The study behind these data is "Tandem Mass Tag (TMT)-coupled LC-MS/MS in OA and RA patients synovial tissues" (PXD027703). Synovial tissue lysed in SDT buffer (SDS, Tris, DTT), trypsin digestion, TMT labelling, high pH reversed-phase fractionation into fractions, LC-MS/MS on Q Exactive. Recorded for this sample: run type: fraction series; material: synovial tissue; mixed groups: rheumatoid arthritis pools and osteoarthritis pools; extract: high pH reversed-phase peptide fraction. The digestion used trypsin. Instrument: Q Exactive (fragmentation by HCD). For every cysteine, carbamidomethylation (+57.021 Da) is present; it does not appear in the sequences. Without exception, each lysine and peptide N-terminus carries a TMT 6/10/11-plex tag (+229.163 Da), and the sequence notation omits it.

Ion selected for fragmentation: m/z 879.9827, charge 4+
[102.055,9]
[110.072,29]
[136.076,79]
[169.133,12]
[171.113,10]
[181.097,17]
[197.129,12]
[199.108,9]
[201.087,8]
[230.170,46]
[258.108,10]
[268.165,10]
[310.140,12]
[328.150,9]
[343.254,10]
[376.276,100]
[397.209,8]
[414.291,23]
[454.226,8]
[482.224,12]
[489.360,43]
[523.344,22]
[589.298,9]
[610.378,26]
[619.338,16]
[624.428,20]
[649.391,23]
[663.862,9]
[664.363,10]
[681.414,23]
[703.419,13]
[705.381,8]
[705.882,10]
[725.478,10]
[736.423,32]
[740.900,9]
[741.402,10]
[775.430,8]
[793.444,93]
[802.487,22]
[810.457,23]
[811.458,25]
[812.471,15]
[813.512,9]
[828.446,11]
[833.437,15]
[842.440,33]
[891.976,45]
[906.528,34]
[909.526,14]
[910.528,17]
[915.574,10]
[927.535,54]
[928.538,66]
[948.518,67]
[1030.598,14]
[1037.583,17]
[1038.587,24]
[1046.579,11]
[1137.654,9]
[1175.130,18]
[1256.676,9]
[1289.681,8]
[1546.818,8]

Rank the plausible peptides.
TLTGTVIDSGDGVTHVIPVAEGYVIGSCIK
Chance of being right: 0.98
Next best: none in contention

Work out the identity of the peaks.
y1 +K at 376.276, y2 +I at 489.360, y3 +C at 649.391, y4 +S at 736.423, y5 +G at 793.444, y6 +I at 906.528, b5 at 703.419, b6 +V at 802.487, b7 +I at 915.574, b8 +D at 1030.598, b11 +SGD at 1289.681, b14 +GVT at 1546.818, b15++ +H at 842.440, b16++ +V at 891.976, b17++ +I at 948.518, b19++ +PV at 1046.579, b22++ +AEG at 1175.130, y5-H2O at 775.430, b15-H2O++ at 833.437, b19-H2O++ at 1037.583, int PV-CO at 169.133, int VA at 171.113, int PV at 197.129, int AE at 201.087, int AEG at 258.108, int PVA at 268.165, int PVAE at 397.209, imm. E at 102.055, imm. H at 110.072, imm. Y at 136.076, cleaved tag at 230.170

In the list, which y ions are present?
y1, y2, y3, y4, y5 and y6.